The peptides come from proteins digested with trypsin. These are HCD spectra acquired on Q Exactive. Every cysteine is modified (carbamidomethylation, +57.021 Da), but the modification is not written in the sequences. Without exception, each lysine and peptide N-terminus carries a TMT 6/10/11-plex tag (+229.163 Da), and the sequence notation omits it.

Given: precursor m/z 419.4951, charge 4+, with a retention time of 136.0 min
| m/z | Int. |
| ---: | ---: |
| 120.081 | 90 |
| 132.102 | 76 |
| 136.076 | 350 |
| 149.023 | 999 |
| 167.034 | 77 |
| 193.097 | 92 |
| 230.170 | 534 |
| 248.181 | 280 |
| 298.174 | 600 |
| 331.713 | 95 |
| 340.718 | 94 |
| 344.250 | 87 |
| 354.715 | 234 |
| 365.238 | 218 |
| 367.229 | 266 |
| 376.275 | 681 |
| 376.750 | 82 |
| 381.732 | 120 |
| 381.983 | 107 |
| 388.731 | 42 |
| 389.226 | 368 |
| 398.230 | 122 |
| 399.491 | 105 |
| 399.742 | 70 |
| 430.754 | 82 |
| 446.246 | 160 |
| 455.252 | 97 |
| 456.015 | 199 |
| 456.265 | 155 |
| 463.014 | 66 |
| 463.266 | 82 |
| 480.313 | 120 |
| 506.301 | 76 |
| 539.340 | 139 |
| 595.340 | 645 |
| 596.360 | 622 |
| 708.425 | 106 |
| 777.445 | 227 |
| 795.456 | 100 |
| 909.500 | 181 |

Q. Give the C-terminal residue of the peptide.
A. K, that is, lysine.

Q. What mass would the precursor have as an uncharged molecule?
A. 1673.951 Da, which is the difference m/z − 1.00728 multiplied by 4.

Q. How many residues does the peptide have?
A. Peptide length = 11 residues.

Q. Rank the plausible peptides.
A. HLDLSNVAGYK
P(correct): 99%

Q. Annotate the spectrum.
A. 376.275 (y1+) | 539.340 (y2+) | 596.360 (y3+) | 367.229 (b1+) | 480.313 (b2+) | 595.340 (b3+) | 298.174 (b3++) | 708.425 (b4+) | 354.715 (b4++) | 795.456 (b5+) | 398.230 (b5++) | 909.500 (b6+) | 455.252 (b6++) | 777.445 (b5-H2O+) | 389.226 (b5-H2O++) | 446.246 (b6-H2O++) | 136.076 (imm. Y) | 230.170 (tag ion)

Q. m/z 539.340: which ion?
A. What appears at m/z 539.340 is y2+, namely the last 2 residues (YK), charge 1+.

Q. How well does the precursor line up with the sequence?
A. We calculate m/z 419.4949, so the error is +0.4 ppm.

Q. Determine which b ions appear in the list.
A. b1, b2, b3, b4, b5 and b6.

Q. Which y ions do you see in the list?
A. y1, y2 and y3.